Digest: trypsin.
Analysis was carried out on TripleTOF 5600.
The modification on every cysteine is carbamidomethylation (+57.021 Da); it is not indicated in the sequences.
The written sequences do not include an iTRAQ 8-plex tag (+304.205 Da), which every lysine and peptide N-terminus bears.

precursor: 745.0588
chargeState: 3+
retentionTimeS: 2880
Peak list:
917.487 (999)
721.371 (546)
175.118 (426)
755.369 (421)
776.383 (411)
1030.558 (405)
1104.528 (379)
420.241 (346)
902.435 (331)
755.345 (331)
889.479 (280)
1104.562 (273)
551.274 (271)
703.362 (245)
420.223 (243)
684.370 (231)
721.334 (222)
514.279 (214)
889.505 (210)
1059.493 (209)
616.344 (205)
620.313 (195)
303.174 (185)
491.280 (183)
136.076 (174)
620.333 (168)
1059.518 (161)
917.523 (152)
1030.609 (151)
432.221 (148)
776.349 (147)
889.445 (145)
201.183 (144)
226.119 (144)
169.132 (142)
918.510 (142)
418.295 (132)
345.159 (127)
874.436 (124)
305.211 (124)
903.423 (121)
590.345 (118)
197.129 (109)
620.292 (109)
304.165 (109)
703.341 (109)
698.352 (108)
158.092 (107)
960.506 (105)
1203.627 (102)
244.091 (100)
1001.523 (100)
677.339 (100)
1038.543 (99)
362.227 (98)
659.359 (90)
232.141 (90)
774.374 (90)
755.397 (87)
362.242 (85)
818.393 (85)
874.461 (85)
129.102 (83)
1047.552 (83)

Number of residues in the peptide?
Peptide length = 18 residues.

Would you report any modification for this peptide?
No modification to report.

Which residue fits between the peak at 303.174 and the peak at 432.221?
A gap of 129.047 fits glutamate (E), residue mass 129.043.

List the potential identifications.
GEETPVIVGSALCALEQR
Confidence in the match: 99%

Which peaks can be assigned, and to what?
158.092 is y1-NH3 | 175.118 is y1 | 303.174 is y2 | 305.211 is cleaved tag | 345.159 is internal ALC | 432.221 is y3 | 491.280 is b2 | 616.344 is y5 | 620.313 is b3 | 703.362 is b4-H2O | 721.371 is b4 | 776.383 is y6 | 889.445 is y7 | 917.487 is b6 | 960.506 is y8 | 1030.558 is b7 | 1104.562 is y10 | 1203.627 is y11

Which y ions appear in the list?
y1, y2, y3, y5, y6, y7, y8, y10 and y11.

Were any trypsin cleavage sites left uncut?
Missed sites: 0.

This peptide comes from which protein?
Elongation factor Tu (TUFM, A0ABI7Z494), residues 481 to 498.